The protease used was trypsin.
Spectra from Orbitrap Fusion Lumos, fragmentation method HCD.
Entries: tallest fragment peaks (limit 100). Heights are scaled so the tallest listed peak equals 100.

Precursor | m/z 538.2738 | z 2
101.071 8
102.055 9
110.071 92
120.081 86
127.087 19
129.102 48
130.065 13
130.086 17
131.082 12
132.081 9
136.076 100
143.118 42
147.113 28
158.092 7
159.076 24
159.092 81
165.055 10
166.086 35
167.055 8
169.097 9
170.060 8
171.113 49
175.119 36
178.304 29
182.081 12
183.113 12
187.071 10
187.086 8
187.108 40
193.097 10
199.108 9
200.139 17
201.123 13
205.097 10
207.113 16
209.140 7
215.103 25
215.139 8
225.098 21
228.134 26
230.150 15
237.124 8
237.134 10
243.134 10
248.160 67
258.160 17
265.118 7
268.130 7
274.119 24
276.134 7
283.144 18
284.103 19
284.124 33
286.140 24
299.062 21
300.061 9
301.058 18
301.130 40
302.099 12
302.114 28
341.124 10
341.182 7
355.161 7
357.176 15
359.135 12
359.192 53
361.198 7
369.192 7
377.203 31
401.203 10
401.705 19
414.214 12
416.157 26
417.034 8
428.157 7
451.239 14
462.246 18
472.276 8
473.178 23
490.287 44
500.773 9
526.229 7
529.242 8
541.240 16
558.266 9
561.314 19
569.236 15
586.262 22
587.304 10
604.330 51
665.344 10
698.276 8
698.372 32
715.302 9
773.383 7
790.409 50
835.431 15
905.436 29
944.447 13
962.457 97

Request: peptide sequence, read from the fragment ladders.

The precursor has m/z 538.2738 and charge 2+, which gives a neutral mass of 1074.533 Da.

y series read C-terminus first; origin at water plus a proton (19.018):
y1 147.113: +128.095 = K
y2 248.160: +101.047 = T
y3 377.203: +129.043 = E
y4 490.287: +113.084 = L/I
y5 604.330: +114.043 = N
y6 790.409: +186.079 = W
y7 905.436: +115.027 = D
y8 962.457: +57.021 = G
Subtracting the last y ion from MH+: 113.08 = L/I

The b series is read from the N-terminus and starts from a proton (1.007):
b2 171.113: +170.106 = a gap (could be A + V, or G + L/I, in either order)
b3 286.140: +115.027 = D
b5 586.262: +300.122 = a gap (could be H + Y, or N + W, in either order)

Sequence matched: LGDWNLETK (theoretical mass 1074.535 Da). The steps do not tell L from I, so the letters chosen there are not shown by the ladders.

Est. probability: 0.99
Assignments: 147.113 -> y1 | 248.160 -> y2 | 377.203 -> y3 | 490.287 -> y4 | 604.330 -> y5 | 790.409 -> y6 | 905.436 -> y7 | 962.457 -> y8 | 171.113 -> b2 | 286.140 -> b3 | 586.262 -> b5 | 129.102 -> y1-H2O | 130.086 -> y1-NH3 | 230.150 -> y2-H2O | 359.192 -> y3-H2O | 472.276 -> y4-H2O | 237.134 -> y4-NH3(2+) | 587.304 -> y5-NH3 | 773.383 -> y6-NH3 | 944.447 -> y8-H2O | 268.130 -> b3-H2O | 569.236 -> b5-NH3 | 143.118 -> a2 | 558.266 -> a5 | 357.176 -> NLE internal | 359.135 -> GDW internal | 414.214 -> WNL internal | 416.157 -> DWN internal | 473.178 -> GDWN internal | 529.242 -> DWNL internal | 102.055 -> immonium E | 159.092 -> immonium W